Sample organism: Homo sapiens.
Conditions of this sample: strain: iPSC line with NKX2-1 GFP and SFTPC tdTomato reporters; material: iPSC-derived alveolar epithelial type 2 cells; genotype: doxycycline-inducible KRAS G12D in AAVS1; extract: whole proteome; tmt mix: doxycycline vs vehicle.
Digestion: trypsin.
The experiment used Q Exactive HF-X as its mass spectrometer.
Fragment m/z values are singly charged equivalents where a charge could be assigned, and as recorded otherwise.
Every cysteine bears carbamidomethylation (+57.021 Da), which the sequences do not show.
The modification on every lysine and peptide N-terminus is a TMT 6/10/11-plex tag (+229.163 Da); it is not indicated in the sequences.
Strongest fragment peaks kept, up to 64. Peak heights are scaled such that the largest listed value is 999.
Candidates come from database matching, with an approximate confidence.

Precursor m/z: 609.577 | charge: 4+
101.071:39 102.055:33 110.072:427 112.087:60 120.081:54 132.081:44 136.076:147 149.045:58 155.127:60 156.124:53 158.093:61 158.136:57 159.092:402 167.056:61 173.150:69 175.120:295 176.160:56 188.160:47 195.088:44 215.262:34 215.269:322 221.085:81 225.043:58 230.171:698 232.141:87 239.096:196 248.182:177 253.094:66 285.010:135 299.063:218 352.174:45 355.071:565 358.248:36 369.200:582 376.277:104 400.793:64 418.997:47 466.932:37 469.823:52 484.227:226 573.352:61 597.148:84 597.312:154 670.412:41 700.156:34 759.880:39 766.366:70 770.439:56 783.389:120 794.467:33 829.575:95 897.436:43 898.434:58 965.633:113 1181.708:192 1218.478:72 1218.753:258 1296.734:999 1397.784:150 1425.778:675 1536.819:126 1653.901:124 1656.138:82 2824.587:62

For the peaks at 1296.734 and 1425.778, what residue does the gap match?
Peak-to-peak difference 129.044; matches glutamate (E), residue mass 129.043.

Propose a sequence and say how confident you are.
QKLHTDDELNWLDHGR [99%]

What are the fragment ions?
y1 (175.12), y2 (232.14), y3 (369.20), y4 (484.23), y5 (597.31), y6 (783.39), y7 (897.44), b2²⁺ (358.25), b4 (965.63), b6 (1181.71), b7 (1296.73), b8 (1425.78), y1-NH3 (158.09), y3-NH3 (352.17), y6-NH3 (766.37), a8 (1397.78), int. HG (195.09), int. DH (253.09), imm(Q) (101.07), imm(E) (102.06), imm(H) (110.07), imm(R-NH3) (112.09), imm(W) (159.09), cleaved tag (230.17)

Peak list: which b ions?
b2, b4, b6, b7 and b8.